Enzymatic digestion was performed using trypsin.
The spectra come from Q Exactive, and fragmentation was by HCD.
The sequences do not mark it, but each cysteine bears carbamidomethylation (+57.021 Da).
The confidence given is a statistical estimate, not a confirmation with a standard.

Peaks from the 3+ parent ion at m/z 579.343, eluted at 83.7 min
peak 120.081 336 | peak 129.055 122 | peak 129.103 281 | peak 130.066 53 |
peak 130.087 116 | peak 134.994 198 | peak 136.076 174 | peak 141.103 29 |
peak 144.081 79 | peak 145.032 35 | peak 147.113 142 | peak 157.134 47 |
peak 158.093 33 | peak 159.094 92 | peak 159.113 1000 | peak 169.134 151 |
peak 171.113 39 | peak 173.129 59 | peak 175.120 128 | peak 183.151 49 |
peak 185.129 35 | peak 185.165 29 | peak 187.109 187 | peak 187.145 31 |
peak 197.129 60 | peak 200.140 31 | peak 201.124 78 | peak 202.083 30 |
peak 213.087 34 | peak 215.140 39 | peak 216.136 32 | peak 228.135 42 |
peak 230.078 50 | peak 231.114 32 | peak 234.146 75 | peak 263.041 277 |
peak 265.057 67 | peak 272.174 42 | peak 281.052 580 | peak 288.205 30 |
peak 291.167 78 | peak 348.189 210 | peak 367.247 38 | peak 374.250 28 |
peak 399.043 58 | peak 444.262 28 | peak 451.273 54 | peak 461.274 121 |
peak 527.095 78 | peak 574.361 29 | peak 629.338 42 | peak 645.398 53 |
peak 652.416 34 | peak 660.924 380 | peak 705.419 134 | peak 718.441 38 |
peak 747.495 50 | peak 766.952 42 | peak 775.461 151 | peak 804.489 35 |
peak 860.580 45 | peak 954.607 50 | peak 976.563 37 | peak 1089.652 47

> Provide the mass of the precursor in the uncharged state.
First m/z − 1.00728, then × 3: 1735.007 Da.

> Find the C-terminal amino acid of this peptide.
Lysine [K].

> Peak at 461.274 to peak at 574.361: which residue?
The distance between the peaks is 113.087, which fits the residue mass of leucine or isoleucine (L/I), 113.084.

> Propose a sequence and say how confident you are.
SVNDPIRPVIAILGGSK
ID confidence: almost certain

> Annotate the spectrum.
159.113: a2 | 660.924: y13^2 | 129.103: y1-H2O | 348.189: y4 | 187.109: b2 | 775.461: y15^2 | 169.134: PV-CO internal | 147.113: y1 | 461.274: y5 | 130.087: y1-NH3 | 291.167: y3 | 234.146: y2 | 197.129: PV internal | 645.398: y7 | 230.078: ND internal | 954.607: y10 | 157.134: IA-CO internal | 228.135: LGG internal | 766.952: y15-NH3^2 | 171.113: LG internal | 367.247: PIR internal | 718.441: y14^2 | 185.129: IA internal | 213.087: DP internal | 652.416: y13-NH3^2 | 216.136: y2-H2O | 202.083: GGS internal | 574.361: y6

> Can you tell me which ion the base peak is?
m/z 159.113 represents a2, namely the first 2 residues (SV), charge 1+, minus CO.

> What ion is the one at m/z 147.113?
The ion observed at m/z 147.113 is y1. It represents the last residue (K), charge 1+.

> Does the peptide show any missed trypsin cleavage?
No.